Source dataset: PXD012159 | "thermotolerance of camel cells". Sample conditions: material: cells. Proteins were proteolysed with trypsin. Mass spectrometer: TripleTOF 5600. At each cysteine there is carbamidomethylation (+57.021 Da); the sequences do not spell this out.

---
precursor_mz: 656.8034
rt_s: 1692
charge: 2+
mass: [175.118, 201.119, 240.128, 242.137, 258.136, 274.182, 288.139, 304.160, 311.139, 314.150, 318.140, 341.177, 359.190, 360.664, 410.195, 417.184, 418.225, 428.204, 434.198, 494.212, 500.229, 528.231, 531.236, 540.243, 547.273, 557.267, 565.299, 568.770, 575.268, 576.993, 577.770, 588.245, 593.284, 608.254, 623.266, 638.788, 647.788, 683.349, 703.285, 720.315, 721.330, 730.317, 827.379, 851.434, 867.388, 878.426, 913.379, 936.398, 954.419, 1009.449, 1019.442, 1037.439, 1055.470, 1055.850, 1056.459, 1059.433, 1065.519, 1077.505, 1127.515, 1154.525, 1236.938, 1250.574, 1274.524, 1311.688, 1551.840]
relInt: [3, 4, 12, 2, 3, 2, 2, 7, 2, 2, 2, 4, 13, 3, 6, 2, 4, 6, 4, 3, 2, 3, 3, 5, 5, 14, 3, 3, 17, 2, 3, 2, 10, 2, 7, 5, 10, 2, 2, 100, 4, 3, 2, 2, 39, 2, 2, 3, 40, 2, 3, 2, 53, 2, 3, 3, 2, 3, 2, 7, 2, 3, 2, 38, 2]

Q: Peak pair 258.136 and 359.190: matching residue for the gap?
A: The interval measures 101.054 and matches threonine (T), residue mass 101.048.

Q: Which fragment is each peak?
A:
y1+ 175.118
internal TV 201.119
b3-H2O+ 240.128
b3+ 258.136
y2+ 304.160
b4-H2O+ 341.177
b4+ 359.190
y6++ 360.664
b5-H2O+ 428.204
y7++ 434.198
y9++ 528.231
a6+ 565.299
y10-H2O++ 568.770
b6-H2O+ 575.268
y10++ 577.770
b6+ 593.284
y5+ 623.266
parent-H2O++ 647.788
y6-NH3+ 703.285
y6+ 720.315
y6+ 13C 721.330
y7+ 867.388
y8-H2O+ 936.398
y8+ 954.419
b10+ 1009.449
y9-H2O+ 1037.439
y9+ 1055.470
y9+ 13C 1056.459
y10+ 1154.525

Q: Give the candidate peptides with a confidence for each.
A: GTVTSFPGFDER (high, 99%)

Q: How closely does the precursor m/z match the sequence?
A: m/z calculated: 656.8120. Resulting error: -13.2 ppm.